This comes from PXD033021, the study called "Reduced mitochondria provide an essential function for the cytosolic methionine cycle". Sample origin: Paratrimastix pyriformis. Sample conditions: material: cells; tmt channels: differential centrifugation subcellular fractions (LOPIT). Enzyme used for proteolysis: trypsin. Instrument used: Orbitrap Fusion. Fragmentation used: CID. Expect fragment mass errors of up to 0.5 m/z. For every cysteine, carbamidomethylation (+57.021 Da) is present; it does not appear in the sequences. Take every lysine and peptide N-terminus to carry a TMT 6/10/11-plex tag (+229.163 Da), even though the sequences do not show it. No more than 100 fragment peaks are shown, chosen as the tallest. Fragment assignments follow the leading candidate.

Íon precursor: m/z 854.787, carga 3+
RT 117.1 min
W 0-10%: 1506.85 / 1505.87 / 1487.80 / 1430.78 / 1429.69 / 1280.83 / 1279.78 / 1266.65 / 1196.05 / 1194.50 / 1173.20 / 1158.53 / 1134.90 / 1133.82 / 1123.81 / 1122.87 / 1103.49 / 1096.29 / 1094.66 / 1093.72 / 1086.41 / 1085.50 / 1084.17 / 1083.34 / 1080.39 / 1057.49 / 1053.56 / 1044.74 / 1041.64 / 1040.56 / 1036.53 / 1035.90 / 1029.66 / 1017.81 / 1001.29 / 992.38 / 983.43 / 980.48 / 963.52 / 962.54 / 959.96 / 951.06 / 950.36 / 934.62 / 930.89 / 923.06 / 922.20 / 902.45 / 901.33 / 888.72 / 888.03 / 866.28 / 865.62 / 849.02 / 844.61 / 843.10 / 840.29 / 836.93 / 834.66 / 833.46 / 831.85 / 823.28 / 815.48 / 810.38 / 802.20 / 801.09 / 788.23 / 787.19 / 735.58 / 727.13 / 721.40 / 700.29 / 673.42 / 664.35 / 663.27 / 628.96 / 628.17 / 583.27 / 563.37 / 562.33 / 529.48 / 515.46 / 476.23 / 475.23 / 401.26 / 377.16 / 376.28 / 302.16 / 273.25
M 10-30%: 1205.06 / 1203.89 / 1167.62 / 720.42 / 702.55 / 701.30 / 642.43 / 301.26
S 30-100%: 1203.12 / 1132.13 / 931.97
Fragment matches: 376.28 [y1], 475.23 [y2], 562.33 [y3], 663.27 [y4], 720.42 [y5], 833.46 [y6], 962.54 [y7], 1093.72 [y8], 1279.78 [y9], 1505.87 [y11], 931.97 [y14^2+], 1017.81 [y16^2+], 301.26 [b1], 701.30 [b5], 788.23 [b6], 901.33 [b7], 529.48 [b8^2+], 642.43 [b10^2+], 735.58 [b11^2+], 801.09 [b12^2+], 865.62 [b13^2+], 1044.74 [b17^2+], 1040.56 [b8-NH3], 273.25 [a1], 377.16 [y1 M+1], 563.37 [y3 M+1], 664.35 [y4 M+1], 721.40 [y5 M+1], 834.66 [y6 M+1], 902.45 [b7 M+1], 963.52 [y7 M+1], 1041.64 [b8-NH3 M+1], 1280.83 [y9 M+1], 1506.85 [y11 M+1]
Proposed sequence: APMGDSIRPEWMELGTSVK, 99%
Mods: only the fixed ones
Formula: C107[13C]8H186N26[15N]2O33S2
Monoisotopic mass: 2561.3388 Da
Matched intensity: 43%
Bonds covered: 15 of 18
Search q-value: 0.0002
Neutral mass: 2561.339 Da
Order taken from the database: P2-M3, G4-D5, P9-E10